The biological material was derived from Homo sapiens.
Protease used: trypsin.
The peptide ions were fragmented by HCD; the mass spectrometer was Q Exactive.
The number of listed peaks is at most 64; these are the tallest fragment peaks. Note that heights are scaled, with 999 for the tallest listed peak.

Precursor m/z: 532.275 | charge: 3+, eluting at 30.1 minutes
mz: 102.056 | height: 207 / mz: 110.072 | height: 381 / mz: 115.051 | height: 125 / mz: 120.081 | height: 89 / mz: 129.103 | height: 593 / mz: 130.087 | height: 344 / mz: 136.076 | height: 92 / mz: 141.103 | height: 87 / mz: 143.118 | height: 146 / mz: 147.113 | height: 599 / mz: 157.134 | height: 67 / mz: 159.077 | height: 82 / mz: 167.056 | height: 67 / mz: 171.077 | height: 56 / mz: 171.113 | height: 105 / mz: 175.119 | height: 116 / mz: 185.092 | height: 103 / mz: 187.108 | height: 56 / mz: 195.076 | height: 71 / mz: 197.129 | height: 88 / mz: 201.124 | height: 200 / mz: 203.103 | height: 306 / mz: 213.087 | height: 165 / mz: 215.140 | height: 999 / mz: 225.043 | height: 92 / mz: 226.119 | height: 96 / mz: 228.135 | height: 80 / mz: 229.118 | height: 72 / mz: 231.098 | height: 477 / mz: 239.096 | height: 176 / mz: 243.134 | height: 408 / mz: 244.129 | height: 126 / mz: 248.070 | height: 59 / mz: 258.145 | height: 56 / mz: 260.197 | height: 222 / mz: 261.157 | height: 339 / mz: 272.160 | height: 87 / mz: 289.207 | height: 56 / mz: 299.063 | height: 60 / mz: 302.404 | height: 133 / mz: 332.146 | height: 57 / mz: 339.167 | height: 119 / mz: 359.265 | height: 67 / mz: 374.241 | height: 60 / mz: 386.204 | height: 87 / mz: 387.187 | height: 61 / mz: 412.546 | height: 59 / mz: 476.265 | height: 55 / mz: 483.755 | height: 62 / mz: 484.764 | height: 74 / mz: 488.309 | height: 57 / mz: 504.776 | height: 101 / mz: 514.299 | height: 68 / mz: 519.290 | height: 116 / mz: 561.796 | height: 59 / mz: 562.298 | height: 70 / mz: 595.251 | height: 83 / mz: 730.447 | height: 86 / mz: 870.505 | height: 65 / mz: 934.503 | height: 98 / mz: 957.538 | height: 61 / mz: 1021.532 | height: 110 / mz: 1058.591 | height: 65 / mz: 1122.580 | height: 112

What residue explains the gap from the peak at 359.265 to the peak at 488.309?
The residue mass of glutamate (E) is 129.043, which matches the gap of 129.044.

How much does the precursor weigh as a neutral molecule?
1593.803 Da, calculated as (m/z − 1.00728) × 3.

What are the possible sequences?
LETETSGM[+15.9949]K[+114.0429]EVLK
P(correct): 90%
Close rivals: -

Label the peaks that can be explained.
- a2+, 215.140
- y1+, 147.113
- y1-H2O+, 129.103
- b2+, 243.134
- y1-NH3+, 130.087
- y2+, 260.197
- immonium E, 102.056
- y9+, 1122.580
- y8+, 1021.532
- y7+, 934.503
- y5+, 730.447
- y9++ isotope, 562.298
- y3+, 359.265
- y7-CH4SO+, 870.505
- y9-CH4SO+, 1058.591
- y8-CH4SO+, 957.538
- y9++, 561.796
- int TET, 332.146
- y4+, 488.309